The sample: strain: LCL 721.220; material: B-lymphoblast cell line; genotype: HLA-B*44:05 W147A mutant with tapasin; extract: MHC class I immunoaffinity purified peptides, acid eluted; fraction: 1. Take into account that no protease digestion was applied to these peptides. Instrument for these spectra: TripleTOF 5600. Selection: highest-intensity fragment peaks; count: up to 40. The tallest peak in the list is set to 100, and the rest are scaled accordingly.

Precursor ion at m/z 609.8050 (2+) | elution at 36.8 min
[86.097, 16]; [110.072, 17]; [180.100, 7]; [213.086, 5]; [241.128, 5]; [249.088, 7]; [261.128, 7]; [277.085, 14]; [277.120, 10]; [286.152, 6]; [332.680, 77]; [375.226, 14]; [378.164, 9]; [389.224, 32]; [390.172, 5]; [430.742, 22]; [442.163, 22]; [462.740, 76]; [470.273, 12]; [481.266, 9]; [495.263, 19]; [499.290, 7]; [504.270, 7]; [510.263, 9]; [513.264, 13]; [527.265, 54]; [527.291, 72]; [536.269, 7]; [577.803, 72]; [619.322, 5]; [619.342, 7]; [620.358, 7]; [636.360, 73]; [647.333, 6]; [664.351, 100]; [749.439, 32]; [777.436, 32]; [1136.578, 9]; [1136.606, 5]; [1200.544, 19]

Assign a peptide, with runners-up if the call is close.
REIAGHIM(+15.99)EF
Reliability: secure, 99%

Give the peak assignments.
442.16 y3 +M(+15.99)EF, 286.15 b2 +RE, 470.27 b4 +IA, 527.29 b5 +G, 664.35 b6 +H, 332.68 b6^2, 777.44 b7 +I, 389.22 b7^2, 462.74 b8^2 +M(+15.99), 527.27 b9^2 +E, 277.12 y2-H2O, 378.16 y3-CH4SO, 510.26 b5-NH3, 647.33 b6-NH3, 636.36 a6, 749.44 a7, 577.80 precursor-CH4SO^2, 249.09 internal-M(+15.99)E-CO, 261.13 internal-IM(+15.99), 277.09 internal-M(+15.99)E, 390.17 internal-IM(+15.99)E, 86.10 L/I immonium, 110.07 H immonium

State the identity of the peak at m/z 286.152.
The signal at m/z 286.152 is annotated b2: the first 2 residues (RE), charge 1+.

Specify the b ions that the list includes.
b2, b4, b5, b6, b7, b8 and b9.

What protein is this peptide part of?
Pumilio homolog 1 (PUM1, Q14671), residues 847 to 856.

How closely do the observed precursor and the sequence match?
m/z calculated: 609.8004. Resulting error: +7.5 ppm.